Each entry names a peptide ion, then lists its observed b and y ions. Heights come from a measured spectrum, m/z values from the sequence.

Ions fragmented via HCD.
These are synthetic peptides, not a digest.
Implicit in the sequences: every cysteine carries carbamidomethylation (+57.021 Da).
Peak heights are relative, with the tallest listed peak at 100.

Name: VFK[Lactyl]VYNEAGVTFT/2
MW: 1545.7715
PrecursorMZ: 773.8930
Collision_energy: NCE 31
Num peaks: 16
120.066 12 y1
247.144 17 b2
267.134 51 y2
412.221 1 b6(2+)
447.260 100 b3
476.742 20 b7(2+)
512.261 8 b8(2+)
540.772 3 b9(2+)
546.329 22 b4
709.392 7 b5
724.351 6 y7
724.359 6 y12(2+)
823.435 17 b6
952.477 27 b7
1023.515 3 b8
1080.536 9 b9

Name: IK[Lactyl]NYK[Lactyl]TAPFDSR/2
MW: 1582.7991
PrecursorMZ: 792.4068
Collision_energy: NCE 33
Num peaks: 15
175.119 12 y1
262.151 100 y2
314.207 56 b2
377.178 7 y3
428.250 31 b3
524.246 2 y4
591.314 9 b4
621.299 62 y5
692.336 39 y6
791.430 2 b5
793.384 79 y7
993.500 52 y8
1156.563 44 y9
1270.606 97 y10
1470.722 4 y11

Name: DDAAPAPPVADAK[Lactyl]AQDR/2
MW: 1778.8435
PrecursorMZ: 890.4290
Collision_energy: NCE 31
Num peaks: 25
175.119 37 y1
231.061 10 b2
290.146 1 y2
302.098 37 b3
373.135 10 b4
418.204 1 y3
470.188 8 b5
489.242 4 y4
523.267 6 y9(2+)
541.225 3 b6
571.794 12 y10(2+)
620.320 100 y11(2+)
646.312 1 b13(2+)
655.839 6 y12(2+)
689.358 1 y5
735.331 3 b8
760.395 14 y6
834.399 2 b9
875.422 2 y7
946.459 13 y8
1142.580 5 y10
1239.633 21 y11
1291.616 1 b13
1362.654 1 b14
1407.723 13 y13

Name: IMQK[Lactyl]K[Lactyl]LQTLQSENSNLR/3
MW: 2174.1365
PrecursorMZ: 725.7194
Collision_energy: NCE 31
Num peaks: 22
175.119 50 y1
245.132 8 b2
288.203 15 y2
373.190 8 b3
402.246 8 y3
474.231 6 y8(2+)
489.278 3 y4
558.310 5 b8(2+)
573.307 8 b4
603.321 27 y5
732.363 10 y6
773.423 21 b5
819.396 100 y7
886.507 16 b6
901.984 15 y14(2+)
947.454 77 y8
1014.565 1 b7
1031.533 2 y16(2+)
1060.538 18 y9
1115.613 5 b8
1161.586 13 y10
1402.729 4 y12

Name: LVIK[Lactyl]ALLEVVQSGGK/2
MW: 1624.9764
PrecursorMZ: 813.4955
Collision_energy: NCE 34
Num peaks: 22
147.113 10 y1
204.134 6 y2
213.160 68 b2
261.156 12 y3
326.244 11 b3
348.188 36 y4
476.246 34 y5
526.360 10 b4
575.315 42 y6
597.397 28 b5
650.877 4 y12(2+)
674.383 41 y7
710.481 12 b6
740.443 6 b14(2+)
803.426 56 y8
823.565 4 b7
916.510 68 y9
952.608 4 b8
1029.594 68 y10
1100.631 100 y11
1300.747 42 y12
1413.831 20 y13

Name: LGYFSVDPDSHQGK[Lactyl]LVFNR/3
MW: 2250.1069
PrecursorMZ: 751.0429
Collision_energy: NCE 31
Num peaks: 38
171.113 13 b2
175.119 10 y1
289.162 15 y2
324.695 1 y5(2+)
334.176 36 b3
436.230 25 y3
481.245 2 b4
517.293 2 y8(2+)
535.299 15 y4
568.277 2 b5
585.823 10 y9(2+)
629.339 21 y10(2+)
648.383 13 y5
667.345 1 b6
686.852 4 y11(2+)
735.378 100 y12(2+)
782.372 1 b7
792.892 32 y13(2+)
802.373 1 b14(2+)
842.426 12 y14(2+)
848.499 4 y6
879.425 1 b8
885.942 43 y15(2+)
905.520 28 y7
908.449 1 b16(2+)
959.476 23 y16(2+)
1033.579 20 y8
1041.008 2 y17(2+)
1069.519 9 y18(2+)
1170.638 5 y9
1218.543 1 b11
1257.670 8 y10
1372.697 2 y11
1469.750 9 y12
1584.776 2 y13
1603.739 1 b14
1683.845 1 y14
1770.877 1 y15

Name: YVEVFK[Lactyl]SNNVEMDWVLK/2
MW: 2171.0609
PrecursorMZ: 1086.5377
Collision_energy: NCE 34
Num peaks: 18
147.113 20 y1
260.197 25 y2
263.139 86 b2
359.265 13 y3
392.182 100 b3
491.250 18 b4
545.345 33 y4
638.318 4 b5
660.372 20 y5
791.412 17 y6
920.455 22 y7
955.472 5 y15(2+)
1019.523 19 y8
1133.566 12 y9
1247.609 16 y10
1334.641 49 y11
1534.757 20 y12
1681.825 18 y13

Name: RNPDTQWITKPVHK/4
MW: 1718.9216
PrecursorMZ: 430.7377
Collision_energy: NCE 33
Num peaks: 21
147.113 12 y1
184.606 2 b3(2+)
240.650 3 y4(2+)
242.119 4 b4(2+)
271.151 100 b2
284.172 27 y2
355.221 3 y6(2+)
368.204 2 b3
383.240 4 y3
411.763 5 y7(2+)
480.293 44 y4
483.231 39 b4
504.803 7 y8(2+)
584.279 8 b5
608.388 8 y5
619.356 2 y10(2+)
709.436 31 y6
712.337 10 b6
822.520 11 y7
898.417 1 b7
1008.599 7 y8

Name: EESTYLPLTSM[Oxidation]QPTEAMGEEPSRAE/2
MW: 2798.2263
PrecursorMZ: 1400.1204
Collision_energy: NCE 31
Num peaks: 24
259.092 13 b2
346.124 3 b3
375.199 19 y3
447.172 10 b4
559.283 100 y5
610.235 7 b5
688.326 52 y6
702.309 12 y13(2+)
723.320 29 b6
817.369 8 y7
874.390 49 y8
933.456 19 b8
990.438 6 y18(2+)
1005.431 13 y9
1038.964 46 y19(2+)
1076.468 8 y10
1095.506 48 y20(2+)
1205.510 3 y11
1227.562 3 y22(2+)
1306.558 5 y12
1396.630 9 b12
1403.611 34 y13
1531.669 7 y14
1866.784 2 y17

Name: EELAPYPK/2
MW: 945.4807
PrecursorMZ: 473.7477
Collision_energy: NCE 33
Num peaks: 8
147.113 54 y1
244.166 100 y2
252.644 5 y4(2+)
259.092 16 b2
407.229 10 y3
504.282 29 y4
575.319 19 y5
688.403 5 y6

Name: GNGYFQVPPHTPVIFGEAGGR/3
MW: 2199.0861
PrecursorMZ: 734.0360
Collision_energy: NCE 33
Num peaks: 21
172.072 12 b2
175.119 12 y1
229.093 14 b3
289.162 3 y3
360.199 8 y4
392.156 4 b4
501.772 2 y10(2+)
546.263 12 y6
620.825 12 y12(2+)
669.352 9 y13(2+)
693.331 20 y7
717.878 100 y14(2+)
767.412 4 y15(2+)
806.416 13 y8
904.976 5 y17(2+)
905.484 10 y9
1002.537 72 y10
1103.584 20 y11
1240.643 10 y12
1337.696 18 y13
1434.749 14 y14